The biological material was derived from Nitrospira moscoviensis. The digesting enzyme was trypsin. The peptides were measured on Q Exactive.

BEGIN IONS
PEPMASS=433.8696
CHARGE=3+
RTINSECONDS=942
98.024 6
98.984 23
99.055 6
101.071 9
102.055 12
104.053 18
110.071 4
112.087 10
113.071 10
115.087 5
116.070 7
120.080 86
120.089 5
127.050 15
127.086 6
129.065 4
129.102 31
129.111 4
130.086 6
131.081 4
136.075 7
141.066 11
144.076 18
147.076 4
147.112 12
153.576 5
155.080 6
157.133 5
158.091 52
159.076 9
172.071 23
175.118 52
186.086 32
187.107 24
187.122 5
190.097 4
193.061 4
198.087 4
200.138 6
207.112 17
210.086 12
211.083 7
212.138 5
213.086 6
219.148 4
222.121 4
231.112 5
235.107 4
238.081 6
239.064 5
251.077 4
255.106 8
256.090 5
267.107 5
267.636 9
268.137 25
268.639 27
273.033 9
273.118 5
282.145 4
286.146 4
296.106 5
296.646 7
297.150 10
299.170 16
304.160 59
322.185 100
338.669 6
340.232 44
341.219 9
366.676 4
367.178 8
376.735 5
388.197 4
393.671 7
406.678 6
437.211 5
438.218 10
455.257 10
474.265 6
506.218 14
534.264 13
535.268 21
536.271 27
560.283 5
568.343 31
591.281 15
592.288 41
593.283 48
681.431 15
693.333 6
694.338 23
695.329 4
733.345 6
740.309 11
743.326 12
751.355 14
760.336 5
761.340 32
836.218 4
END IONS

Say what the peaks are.
ion	m/z
y1 +R	175.118
y2 +E	304.160
y4 +SD	506.218
y6 +FS	740.309
b3 +MKQ	388.197
b5 +TA	560.283
y1-NH3	158.091
y2-H2O	286.146
imm Q	101.071
imm E	102.055
imm M	104.053
imm R-NH3	112.087
imm F	120.080

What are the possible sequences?
MKQTAFSSDER
Estimated probability: 0.95
Competing matches: none close